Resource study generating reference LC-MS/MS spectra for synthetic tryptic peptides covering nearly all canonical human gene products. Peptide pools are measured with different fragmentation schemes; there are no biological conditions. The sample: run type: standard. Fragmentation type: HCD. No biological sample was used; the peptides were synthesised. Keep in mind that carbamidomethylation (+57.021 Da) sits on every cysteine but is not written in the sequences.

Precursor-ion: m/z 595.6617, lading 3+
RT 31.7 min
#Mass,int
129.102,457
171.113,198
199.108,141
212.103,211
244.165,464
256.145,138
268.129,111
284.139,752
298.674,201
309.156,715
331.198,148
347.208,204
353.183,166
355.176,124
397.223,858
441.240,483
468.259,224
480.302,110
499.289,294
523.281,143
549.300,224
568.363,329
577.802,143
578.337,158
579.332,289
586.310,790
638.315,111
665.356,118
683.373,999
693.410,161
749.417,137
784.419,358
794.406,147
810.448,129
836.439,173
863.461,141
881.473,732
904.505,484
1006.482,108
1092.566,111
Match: KAPWIPPNPTSPPASPK
Probability correct: 99%
Molecular formula: C84H129N21O22 | Precursor mass error: +0.7 ppm | Backbone bonds with an ion: 8 of 16 | Observed mass: 1783.963 Da | Residues the ladder does not order: K1-P6, P7-N8, P13-A14, P16-K17
Ions assigned: y1-H2O 129.102, internal-PT-CO 171.113, internal-PT 199.108, internal-PN 212.103, y2 244.165, internal-PW-CO 256.145, internal-PW 284.139, y6++ 298.674, internal-PPN 309.156, y3 331.198, b6++ 347.208, internal-SPPA 353.183, internal-APW 355.176, internal-PWI 397.223, y9++ 441.240, internal-APWI 468.259, y5 499.289, b5-NH3 579.332, y7-H2O 665.356, y7 683.373, b6 693.410, y8 784.419, y9-H2O 863.461, y9 881.473, b8 904.505, y11 1092.566